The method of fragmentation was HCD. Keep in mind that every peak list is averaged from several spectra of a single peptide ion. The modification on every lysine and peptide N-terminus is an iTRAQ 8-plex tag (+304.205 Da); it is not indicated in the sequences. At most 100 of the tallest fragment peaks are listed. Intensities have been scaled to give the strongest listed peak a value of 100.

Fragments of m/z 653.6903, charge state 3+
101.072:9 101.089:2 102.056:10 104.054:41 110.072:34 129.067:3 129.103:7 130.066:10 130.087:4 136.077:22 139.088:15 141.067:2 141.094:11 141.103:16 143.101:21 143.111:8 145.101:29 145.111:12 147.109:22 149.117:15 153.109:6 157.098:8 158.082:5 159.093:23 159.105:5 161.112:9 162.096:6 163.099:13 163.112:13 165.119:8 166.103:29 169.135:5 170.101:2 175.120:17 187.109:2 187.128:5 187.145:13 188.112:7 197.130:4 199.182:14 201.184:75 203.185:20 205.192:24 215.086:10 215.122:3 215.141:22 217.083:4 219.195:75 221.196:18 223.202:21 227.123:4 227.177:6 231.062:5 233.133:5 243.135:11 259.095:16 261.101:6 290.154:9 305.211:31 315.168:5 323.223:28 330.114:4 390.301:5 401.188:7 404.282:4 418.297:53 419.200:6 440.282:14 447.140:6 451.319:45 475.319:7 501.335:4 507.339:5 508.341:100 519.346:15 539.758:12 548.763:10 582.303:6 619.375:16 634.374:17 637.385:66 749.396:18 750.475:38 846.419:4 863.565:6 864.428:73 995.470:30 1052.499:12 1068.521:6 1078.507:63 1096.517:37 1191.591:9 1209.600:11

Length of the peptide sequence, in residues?
12 residues.

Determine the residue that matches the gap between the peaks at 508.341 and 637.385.
Observed 129.044, residue mass 129.043, matched to glutamate (E).

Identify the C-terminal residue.
K (lysine).

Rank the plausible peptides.
LTDDDMTIIEGK, near certain, 99%

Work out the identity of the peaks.
- 451.319: y1
- 508.341: y2
- 637.385: y3
- 750.475: y4
- 418.297: b1
- 519.346: b2
- 634.374: b3
- 749.396: b4
- 864.428: b5
- 995.470: b6
- 1096.517: b7
- 1209.600: b8
- 619.375: y3-H2O
- 501.335: b2-H2O
- 846.419: b5-H2O
- 1078.507: b7-H2O
- 1191.591: b8-H2O
- 390.301: a1
- 1068.521: a7
- 187.145: int TI-CO
- 197.130: int TI-H2O
- 199.182: int II-CO
- 215.141: int TI
- 217.083: int TD
- 227.177: int II
- 231.062: int DD
- 243.135: int IE
- 447.140: int TDDD
- 102.056: imm E
- 104.054: imm M
- 305.211: tag ion

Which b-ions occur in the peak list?
b1, b2, b3, b4, b5, b6, b7 and b8.